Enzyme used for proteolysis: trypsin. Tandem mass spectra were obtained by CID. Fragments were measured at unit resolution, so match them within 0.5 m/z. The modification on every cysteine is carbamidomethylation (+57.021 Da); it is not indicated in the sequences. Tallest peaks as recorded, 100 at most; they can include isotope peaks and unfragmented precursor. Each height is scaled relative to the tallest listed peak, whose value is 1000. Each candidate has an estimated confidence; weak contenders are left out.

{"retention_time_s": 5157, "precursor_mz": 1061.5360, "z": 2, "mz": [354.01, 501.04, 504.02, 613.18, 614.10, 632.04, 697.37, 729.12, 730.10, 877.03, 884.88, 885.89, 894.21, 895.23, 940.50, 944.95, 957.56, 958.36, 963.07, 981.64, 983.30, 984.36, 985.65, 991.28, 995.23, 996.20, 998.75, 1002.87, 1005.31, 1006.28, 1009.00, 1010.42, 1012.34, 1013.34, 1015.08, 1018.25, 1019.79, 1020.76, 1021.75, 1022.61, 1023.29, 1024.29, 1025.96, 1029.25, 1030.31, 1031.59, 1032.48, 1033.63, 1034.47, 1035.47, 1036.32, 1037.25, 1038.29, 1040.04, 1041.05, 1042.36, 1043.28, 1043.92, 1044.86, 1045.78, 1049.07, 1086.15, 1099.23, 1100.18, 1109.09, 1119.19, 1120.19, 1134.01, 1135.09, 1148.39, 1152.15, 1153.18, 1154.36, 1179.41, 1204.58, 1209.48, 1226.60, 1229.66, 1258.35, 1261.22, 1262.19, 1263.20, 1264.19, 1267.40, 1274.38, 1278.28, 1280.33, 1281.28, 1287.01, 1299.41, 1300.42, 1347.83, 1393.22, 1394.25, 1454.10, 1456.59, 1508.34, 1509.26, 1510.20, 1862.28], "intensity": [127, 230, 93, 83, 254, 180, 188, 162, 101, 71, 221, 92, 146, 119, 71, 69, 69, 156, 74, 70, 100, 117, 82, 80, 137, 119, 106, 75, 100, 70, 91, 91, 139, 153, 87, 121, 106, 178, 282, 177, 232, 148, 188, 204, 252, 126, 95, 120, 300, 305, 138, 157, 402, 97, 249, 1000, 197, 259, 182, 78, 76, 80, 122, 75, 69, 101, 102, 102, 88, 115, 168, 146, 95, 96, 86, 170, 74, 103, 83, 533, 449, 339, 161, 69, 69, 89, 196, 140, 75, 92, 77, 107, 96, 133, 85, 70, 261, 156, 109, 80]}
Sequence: (pyro)-QLEFIDIQEEYVKDELK
ID confidence: 99%
Next best: none found
Mods: cyclisation to pyroglutamate on the N-terminus; Elemental formula: C97H148N20O33; Calculated mass: 2121.0518 Da; Precursor error: +2.7 ppm; Bond coverage: 10 of 16; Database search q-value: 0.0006; Order not fixed by the main ion series: Q1-E3, Y11-V12, D14-K17
Peak identities:
* 354.01 = b(3)
* 501.04 = b(4)
* 504.02 = y(4)
* 614.10 = b(5)
* 632.04 = y(5)
* 697.37 = y(11)++
* 729.12 = b(6)
* 877.03 = y(7)-NH3
* 884.88 = y(14)++
* 894.21 = y(7)
* 940.50 = y(15)-H2O++
* 1005.31 = y(8)-H2O
* 1023.29 = y(8)
* 1024.29 = y(8) isotope
* 1099.23 = b(9)
* 1100.18 = b(9) isotope
* 1152.15 = y(9)
* 1153.18 = y(9) isotope
* 1280.33 = y(10)
* 1281.28 = y(10) isotope
* 1508.34 = y(12)
* 1509.26 = y(12) isotope